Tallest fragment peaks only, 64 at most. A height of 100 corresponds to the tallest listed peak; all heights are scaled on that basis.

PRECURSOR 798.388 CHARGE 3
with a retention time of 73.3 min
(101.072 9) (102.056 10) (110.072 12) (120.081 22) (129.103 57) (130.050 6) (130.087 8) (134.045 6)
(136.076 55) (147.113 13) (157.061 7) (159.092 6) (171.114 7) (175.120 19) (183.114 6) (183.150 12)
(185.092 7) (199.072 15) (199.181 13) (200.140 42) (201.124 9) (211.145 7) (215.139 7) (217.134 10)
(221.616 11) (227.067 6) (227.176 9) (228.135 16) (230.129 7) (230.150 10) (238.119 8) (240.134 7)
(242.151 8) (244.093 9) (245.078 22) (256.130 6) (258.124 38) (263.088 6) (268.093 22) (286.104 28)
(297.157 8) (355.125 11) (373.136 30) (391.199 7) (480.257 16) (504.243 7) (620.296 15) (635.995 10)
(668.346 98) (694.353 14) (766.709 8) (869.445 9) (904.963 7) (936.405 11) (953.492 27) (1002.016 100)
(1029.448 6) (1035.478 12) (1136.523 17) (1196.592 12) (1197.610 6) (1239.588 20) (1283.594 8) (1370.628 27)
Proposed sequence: (ac)-SSSSPPAGAASAAISASEKVDGFTR
Match confidence: 90%
Monoisotopic mass: 2392.1506 Da
Precursor neutral mass: 2392.142 Da
Residues whose order the peaks leave open: G8-I14, S15-K19, V20-D21, G22-T24
Assignments: a1 = 102.056 | Imm-F = 120.081 | b1 = 130.050 | y1 = 175.120 | b2-H2O = 199.072 | b3-H2O = 286.104 | internal PAGA = 297.157 | b4-H2O = 373.136 | y4 = 480.257 | y6 = 694.353 | y18²⁺ = 869.445 | y19²⁺ = 904.963 | y20²⁺ = 953.492 | y21²⁺ = 1002.016 | y11 = 1196.592

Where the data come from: Organism: Homo sapiens. Sample details: material: bladder tissue; method: LC-MS/MS, Q Exactive HF. Proteolytic enzyme: trypsin. Method used for fragmentation: HCD.